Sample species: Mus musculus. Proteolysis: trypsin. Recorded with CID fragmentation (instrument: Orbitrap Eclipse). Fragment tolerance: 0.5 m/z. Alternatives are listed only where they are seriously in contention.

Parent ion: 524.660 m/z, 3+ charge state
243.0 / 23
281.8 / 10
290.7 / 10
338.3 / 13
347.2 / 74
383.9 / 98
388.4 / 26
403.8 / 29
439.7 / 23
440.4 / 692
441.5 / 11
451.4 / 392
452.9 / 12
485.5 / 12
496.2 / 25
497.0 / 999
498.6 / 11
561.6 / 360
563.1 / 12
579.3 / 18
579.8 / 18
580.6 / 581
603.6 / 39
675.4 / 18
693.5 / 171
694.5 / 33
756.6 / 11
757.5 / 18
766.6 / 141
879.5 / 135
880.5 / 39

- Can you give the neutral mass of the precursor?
  The value is 1570.958 Da, the product of (m/z − 1.00728) and 3.

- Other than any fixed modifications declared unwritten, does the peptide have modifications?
  Yes, the peptide is modified: a TMTpro tag on the N-terminus and a TMTpro tag on K8.

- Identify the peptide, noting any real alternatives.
  #1 (+304.21)-GLQYLLEK(+304.21) | 98%

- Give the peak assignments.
  - 347.2: y3^2+
- 383.9: b4^2+
- 403.8: y4^2+
- 440.4: b5^2+
- 451.4: y1
- 497.0: b6^2+
- 561.6: b7^2+
- 580.6: y2
- 603.6: b3
- 693.5: y3
- 694.5: y3 isotope
- 766.6: b4
- 879.5: b5
- 880.5: b5 isotope

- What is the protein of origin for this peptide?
  Beta-crystallin B2 (Crybb2, P62696), residues 161 to 168.

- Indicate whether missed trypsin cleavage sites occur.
  No missed sites.